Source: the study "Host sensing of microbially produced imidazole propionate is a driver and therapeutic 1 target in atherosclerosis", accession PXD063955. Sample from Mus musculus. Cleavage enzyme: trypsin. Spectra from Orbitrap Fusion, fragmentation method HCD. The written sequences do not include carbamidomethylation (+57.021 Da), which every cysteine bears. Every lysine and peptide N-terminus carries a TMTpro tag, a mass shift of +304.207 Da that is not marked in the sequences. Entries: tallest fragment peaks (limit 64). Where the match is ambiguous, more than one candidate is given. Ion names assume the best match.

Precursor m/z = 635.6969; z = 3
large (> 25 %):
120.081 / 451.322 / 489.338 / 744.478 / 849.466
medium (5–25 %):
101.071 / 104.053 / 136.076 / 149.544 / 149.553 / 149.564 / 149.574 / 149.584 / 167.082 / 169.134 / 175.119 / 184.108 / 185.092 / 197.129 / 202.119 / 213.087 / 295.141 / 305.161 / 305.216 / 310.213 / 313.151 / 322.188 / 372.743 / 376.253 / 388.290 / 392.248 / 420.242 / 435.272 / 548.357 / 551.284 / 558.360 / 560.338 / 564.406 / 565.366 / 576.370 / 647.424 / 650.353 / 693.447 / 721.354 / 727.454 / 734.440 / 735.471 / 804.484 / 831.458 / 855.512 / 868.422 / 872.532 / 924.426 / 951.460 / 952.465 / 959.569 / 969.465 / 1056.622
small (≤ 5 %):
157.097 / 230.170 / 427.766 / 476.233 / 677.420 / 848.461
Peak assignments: {"744.478": "y6", "849.466": "b6", "120.081": "imm. F", "489.338": "b2", "376.253": "b1", "1056.622": "y9", "959.569": "y8", "576.370": "b3", "548.357": "y4", "310.213": "internal-PVL", "313.151": "internal-PSQ", "305.216": "intact tag", "197.129": "internal-PV", "175.119": "y1", "872.532": "y7", "185.092": "internal-PS", "295.141": "internal-PSQ-H2O", "169.134": "internal-PV-CO", "435.272": "y3", "831.458": "b6-H2O", "647.424": "y5", "101.071": "imm. Q", "322.188": "y2", "855.512": "y7-NH3", "558.360": "b3-H2O", "305.161": "y2-NH3", "727.454": "y6-NH3", "372.743": "y6²⁺", "734.440": "b5", "167.082": "internal-PS-H2O", "213.087": "internal-DP", "157.097": "internal-PS-CO", "677.420": "b4"}
Peptide matches:
- ALSTGDPSQPVLLFR, probability 0.99
Modifications: only the fixed ones
Theoretical neutral mass: 1904.0692 Da
Mass error: -0.2 ppm
Share of listed intensity explained: 61%
Backbone bonds with an ion: 14 of 14
Taxon: Mus musculus
Precursor neutral mass: 1904.069 Da
Termini: one end was not made by the enzyme